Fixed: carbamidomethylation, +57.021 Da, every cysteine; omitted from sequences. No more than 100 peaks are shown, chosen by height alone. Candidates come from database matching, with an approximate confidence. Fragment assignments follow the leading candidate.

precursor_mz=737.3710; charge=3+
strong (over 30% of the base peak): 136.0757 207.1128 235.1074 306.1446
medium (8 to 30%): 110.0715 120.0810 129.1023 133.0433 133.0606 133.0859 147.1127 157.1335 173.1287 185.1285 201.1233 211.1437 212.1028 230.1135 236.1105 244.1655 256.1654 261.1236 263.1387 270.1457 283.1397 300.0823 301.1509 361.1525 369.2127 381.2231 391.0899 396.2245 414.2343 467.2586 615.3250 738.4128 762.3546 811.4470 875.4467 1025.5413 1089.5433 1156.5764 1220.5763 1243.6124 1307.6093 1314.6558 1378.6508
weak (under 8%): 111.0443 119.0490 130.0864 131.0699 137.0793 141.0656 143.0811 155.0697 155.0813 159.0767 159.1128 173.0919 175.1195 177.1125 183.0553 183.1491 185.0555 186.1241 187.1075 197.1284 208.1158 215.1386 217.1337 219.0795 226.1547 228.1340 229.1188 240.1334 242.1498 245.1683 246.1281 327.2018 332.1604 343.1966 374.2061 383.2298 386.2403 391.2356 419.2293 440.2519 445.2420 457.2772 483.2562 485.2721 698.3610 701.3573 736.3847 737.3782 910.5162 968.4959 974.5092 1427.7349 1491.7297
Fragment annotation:
147.1127,y1+
244.1655,y2+
381.2231,y3+
615.3250,y5+
762.3546,y6+
875.4467,y7+
974.5092,y8+
1089.5433,y9+
1220.5763,y10+
1307.6093,y11+
1378.6508,y12+
1491.7297,y13+
235.1074,b2+
306.1446,b3+
419.2293,b4+
129.1023,y1-H2O+
130.0864,y1-NH3+
226.1547,y2-H2O+
698.3610,y6-CH4SO+
811.4470,y7-CH4SO+
910.5162,y8-CH4SO+
1025.5413,y9-CH4SO+
1156.5764,y10-CH4SO+
1243.6124,y11-CH4SO+
1314.6558,y12-CH4SO+
1427.7349,y13-CH4SO+
701.3573,b8-H2O+
207.1128,a2+
391.2356,a4+
141.0656,int GT-H2O
143.0811,int AA
155.0813,int TA-H2O
157.1335,int AL-CO
159.0767,int GT
173.0919,int TA
185.1285,int AL
212.1028,int AGT-H2O
219.0795,int SM
230.1135,int AGT
242.1498,int LAG
256.1654,int AAL
301.1509,int AGTA
327.2018,int AALA
343.1966,int LAGT
110.0715,immonium H
120.0810,immonium F
136.0757,immonium Y
137.0793,immonium Y M+1
208.1158,a2+ M+1
236.1105,b2+ M+1
245.1683,y2+ M+1
Proposed peptides: {"YAALAGTALASMDVLM[+15.9949]FSHPK": "very high, 99%"}
PTMs: oxidation on M16
Formula: C99H156N24O29S2
Bond coverage: 15 of 20
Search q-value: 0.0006
Taxon: Spodoptera frugiperda

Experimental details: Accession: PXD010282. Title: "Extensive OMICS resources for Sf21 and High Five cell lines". Organisms in this study: Spodoptera frugiperda and Trichoplusia ni. Recorded for this sample: strain: Sf21; material: cells; extract: tryptic peptides, high pH reversed-phase prefractionated; method: MaxQuant Andromeda peak list, HCD FTMS. The digest was prepared with trypsin. Charge deconvolution was applied to those fragments whose charge was readable.